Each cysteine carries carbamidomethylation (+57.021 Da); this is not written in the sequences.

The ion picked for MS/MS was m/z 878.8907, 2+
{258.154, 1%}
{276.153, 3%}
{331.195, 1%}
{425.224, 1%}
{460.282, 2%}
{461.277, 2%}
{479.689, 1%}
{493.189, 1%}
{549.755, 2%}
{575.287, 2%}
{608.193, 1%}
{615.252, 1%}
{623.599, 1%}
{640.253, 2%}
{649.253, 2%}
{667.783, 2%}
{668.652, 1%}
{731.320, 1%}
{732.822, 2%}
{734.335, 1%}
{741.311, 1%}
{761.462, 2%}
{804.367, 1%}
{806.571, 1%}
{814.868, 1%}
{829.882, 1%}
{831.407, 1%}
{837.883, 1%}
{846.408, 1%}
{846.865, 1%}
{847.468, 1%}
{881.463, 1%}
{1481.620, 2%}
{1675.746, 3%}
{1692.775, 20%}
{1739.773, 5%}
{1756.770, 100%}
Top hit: EYAEDM(ox)REQELAEK [strong, 90%]
Theoretical neutral mass: 1755.7621 Da
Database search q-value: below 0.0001
From protein: Secretory component protein psh3 (psh3, Q9Y876)
Residues: 177-190
Species: Schizosaccharomyces pombe
Order taken from the database: E1-Y2, A3-E4, M6-R7, E8-E10, L11-A12, E13-K14
Assignments:
m/z 276.153: y2
m/z 460.282: y4
m/z 493.189: b4
m/z 575.287: y9^2
m/z 640.253: b10-H2O^2
m/z 649.253: b10^2
m/z 732.822: y12^2
m/z 741.311: b12^2
m/z 846.408: y7
m/z 1481.620: b12
m/z 1756.770: parent

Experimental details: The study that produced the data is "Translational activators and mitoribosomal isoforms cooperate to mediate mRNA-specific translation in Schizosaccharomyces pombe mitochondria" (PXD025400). The sample analysed here came from Schizosaccharomyces pombe 927. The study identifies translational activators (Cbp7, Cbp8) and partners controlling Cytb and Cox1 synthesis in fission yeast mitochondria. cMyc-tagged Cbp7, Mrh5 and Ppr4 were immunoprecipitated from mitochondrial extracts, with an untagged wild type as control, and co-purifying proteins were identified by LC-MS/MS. Experimental condition: material: mitochondria; extract: anti-cMyc immunoprecipitate. Proteolytic enzyme: trypsin. The instrument was timsTOF Pro.